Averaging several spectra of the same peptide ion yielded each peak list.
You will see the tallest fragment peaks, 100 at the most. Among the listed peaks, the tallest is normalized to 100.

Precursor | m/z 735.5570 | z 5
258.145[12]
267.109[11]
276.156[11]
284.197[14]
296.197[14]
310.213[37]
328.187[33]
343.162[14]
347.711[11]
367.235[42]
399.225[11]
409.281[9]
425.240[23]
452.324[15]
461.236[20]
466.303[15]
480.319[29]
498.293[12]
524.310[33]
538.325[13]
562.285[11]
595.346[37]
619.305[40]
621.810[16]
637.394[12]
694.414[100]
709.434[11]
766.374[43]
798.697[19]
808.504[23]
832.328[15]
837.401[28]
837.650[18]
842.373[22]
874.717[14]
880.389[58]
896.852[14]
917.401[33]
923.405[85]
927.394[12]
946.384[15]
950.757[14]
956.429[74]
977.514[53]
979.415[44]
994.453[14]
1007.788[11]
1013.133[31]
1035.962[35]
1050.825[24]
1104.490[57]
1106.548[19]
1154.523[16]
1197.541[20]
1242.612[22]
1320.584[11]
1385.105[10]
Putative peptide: VEVPVLGIVENMSVHIC(cam)SNC(cam)GHHEPIFGTGGAEK (high)
Modifications: carbamidomethylation on C17 and carbamidomethylation on C20
Molecular formula: C158H249N45O50S3
Calculated monoisotopic mass: 3672.7487 Da
Share of listed intensity explained: 70%
Bond coverage: 19 of 33
Protein: Iron-sulfur cluster carrier protein (mrp, P0AF08)
Stretches of unproven order: V1-V3, S13-V14, C17-H22, H23-I26, G30-A32, E33-K34
Peak labels: y2-18 = 258.145, internal HE = 267.109, y2 = 276.156, internal LGI = 284.197, internal VPV = 296.197, internal PVL = 310.213, b3 = 328.187, internal VEN = 343.162, internal PVLG = 367.235, internal GIVE = 399.225, internal VPVL = 409.281, b4 = 425.240, y5 = 461.236, internal PVLGI = 480.319, b5 = 524.310, y6 = 562.285, y7 = 619.305, y12^2 = 621.810, b6 = 637.394, b7 = 694.414, y8 = 766.374, y22^3 = 798.697, y23^3 = 842.373, y24^3 = 880.389, y25^3 = 923.405, y26^3 = 956.429, y18^2 = 979.415, y28^3 = 1013.133, y19^2 = 1035.962, y29^3 = 1050.825, y20^2 = 1104.490, y22^2 = 1197.541, y12 = 1242.612

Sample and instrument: Organism of origin: Escherichia coli. Precursors were fragmented using HCD.